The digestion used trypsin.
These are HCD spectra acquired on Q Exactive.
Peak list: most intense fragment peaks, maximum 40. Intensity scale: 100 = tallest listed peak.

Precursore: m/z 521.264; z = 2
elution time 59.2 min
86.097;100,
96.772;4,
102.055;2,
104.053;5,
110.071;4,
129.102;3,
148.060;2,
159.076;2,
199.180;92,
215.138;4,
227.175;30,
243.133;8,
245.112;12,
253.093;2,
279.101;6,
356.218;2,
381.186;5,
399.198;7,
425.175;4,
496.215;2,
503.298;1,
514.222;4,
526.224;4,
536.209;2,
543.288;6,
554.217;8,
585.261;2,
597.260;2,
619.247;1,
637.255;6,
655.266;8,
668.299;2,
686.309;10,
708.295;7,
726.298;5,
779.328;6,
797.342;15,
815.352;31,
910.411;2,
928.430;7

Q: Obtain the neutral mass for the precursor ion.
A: First m/z − 1.00728, then × 2: 1040.513 Da.

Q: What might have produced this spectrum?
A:
1. IIETADHTAA | 0.99

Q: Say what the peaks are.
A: 399.198 (y4), 514.222 (y5), 585.261 (y6), 686.309 (y7), 815.352 (y8), 928.430 (y9), 227.175 (b2), 356.218 (b3), 381.186 (y4-H2O), 496.215 (y5-H2O), 668.299 (y7-H2O), 797.342 (y8-H2O), 199.180 (a2), 215.138 (internal-IE-CO), 243.133 (internal-IE), 253.093 (internal-DH), 425.175 (internal-TADH), 86.097 (imm L/I), 102.055 (imm E), 110.071 (imm H)

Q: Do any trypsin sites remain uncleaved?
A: There are none.

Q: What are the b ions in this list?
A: b2 and b3.

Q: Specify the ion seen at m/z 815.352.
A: The signal at m/z 815.352 corresponds to y8, namely the last 8 residues (ETADHTAA), charge 1+.